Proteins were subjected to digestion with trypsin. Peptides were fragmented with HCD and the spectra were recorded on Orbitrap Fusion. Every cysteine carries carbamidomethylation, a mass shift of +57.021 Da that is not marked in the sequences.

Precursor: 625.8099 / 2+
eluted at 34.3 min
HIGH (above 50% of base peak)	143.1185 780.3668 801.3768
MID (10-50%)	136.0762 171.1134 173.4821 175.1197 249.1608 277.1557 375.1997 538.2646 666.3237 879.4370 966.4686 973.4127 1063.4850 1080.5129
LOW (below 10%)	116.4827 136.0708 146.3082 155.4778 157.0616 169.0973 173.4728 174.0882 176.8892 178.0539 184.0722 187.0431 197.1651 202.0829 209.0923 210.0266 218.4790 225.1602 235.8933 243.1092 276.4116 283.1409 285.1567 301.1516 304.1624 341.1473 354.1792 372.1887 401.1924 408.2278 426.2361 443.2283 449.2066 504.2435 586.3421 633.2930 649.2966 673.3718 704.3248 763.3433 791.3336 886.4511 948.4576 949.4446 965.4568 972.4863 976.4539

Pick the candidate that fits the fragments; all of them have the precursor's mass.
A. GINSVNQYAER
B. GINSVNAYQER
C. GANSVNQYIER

A
The number of matched b and y ions is 12 for A, 10 for B and 3 for C.

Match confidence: 0.99
Explained peaks: Y immonium 136.0762, a2 143.1185, b2 171.1134, int(NS-28) 174.0882, y1 175.1197, int(NS-18) 184.0722, int(NS) 202.0829, int(NQ) 243.1092, int(NSV-18) 283.1409, b3 285.1567, int(NSV) 301.1516, y2 304.1624, b4-18 354.1792, b4 372.1887, y3 375.1997, y4 538.2646, y5-17 649.2966, y5 666.3237, y6-17 763.3433, y6 780.3668, y7 879.4370, y8-18 948.4576, y8-17 949.4446, y8 966.4686, y9-17 1063.4850, y9 1080.5129